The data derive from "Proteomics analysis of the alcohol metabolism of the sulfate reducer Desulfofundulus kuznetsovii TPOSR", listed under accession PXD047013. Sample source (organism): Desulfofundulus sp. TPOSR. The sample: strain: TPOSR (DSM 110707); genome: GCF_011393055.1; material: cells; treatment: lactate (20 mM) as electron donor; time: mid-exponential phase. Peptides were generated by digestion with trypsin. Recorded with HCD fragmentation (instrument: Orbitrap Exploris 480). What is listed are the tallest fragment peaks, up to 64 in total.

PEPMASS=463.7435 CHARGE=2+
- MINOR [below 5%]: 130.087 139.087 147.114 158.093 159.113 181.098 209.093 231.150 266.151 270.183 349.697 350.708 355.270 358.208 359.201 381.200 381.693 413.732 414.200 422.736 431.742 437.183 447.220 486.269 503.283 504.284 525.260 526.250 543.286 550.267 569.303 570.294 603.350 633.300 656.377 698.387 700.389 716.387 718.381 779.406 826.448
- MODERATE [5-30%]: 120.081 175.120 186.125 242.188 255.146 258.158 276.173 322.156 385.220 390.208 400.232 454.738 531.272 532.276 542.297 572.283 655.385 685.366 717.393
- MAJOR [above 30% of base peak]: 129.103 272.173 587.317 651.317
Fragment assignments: y1 (175.120), y2 (322.156), y3 (437.183), y4 (550.267), y5 (651.317), y6 (779.406), y6^2+ (390.208), b2 (276.173), y1-NH3 (158.093), y4-CH4SO (486.269), y5-H2O (633.300), y6-CH4SO^2+ (358.208), y6-H2O^2+ (381.200), y6-NH3^2+ (381.693), b2-H2O (258.158), b5-H2O (587.317), prec-CH4SO^2+ (431.742), prec-H2O^2+ (454.738), imm. F (120.081)
Possible peptides:
1. FKTLDM(ox)R (confident)
PTMs: oxidation on M6 | Calculated mass: 925.4691 Da | Mass error: +3.6 ppm | Intensity explained: 30% | Cleavages seen: 6 of 6 | Protein match: 3-isopropylmalate dehydratase small subunit (leuD, A0A1M6IT39) | Position in protein: 26-32 | Residues whose order the peaks leave open: none